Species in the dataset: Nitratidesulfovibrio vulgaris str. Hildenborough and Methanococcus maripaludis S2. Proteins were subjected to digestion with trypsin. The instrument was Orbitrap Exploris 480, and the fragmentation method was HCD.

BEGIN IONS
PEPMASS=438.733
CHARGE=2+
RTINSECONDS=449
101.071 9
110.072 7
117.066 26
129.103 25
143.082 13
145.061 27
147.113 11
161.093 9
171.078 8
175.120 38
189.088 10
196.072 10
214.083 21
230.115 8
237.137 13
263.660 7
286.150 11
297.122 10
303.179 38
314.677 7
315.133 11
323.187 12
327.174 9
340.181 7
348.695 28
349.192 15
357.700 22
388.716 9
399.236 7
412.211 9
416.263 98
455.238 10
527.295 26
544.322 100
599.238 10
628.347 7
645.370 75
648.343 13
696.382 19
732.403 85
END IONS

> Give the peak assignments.
y1 +R at 175.12, y2 +Q at 303.18, y3 +L at 416.26, y4 +Q at 544.32, y5 +T at 645.37, y5 2+ at 323.19, y6 +S at 732.40, b2 +GS at 145.06, y2-NH3 at 286.15, y3-NH3 at 399.24, y4-NH3 at 527.30, y5-NH3 at 628.35, y5-NH3 2+ at 314.68, y6-H2O 2+ at 357.70, b3-H2O at 214.08, b4-H2O at 315.13, a2 at 117.07, int(ST-CO) at 161.09, int(ST-H2O) at 171.08, int(ST) at 189.09, int(TQ) at 230.12, Q immonium at 101.07

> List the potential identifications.
GSSTQLQR
Match probability: 0.99

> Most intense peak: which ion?
mz=544.322; ion=y4; description=the last 4 residues (QLQR), charge 1+

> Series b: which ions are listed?
b2.

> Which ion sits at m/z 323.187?
The peak at m/z 323.187 comes from y5 2+, that is, the last 5 residues (TQLQR), charge 2+.

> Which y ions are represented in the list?
y1, y2, y3, y4, y5 and y6.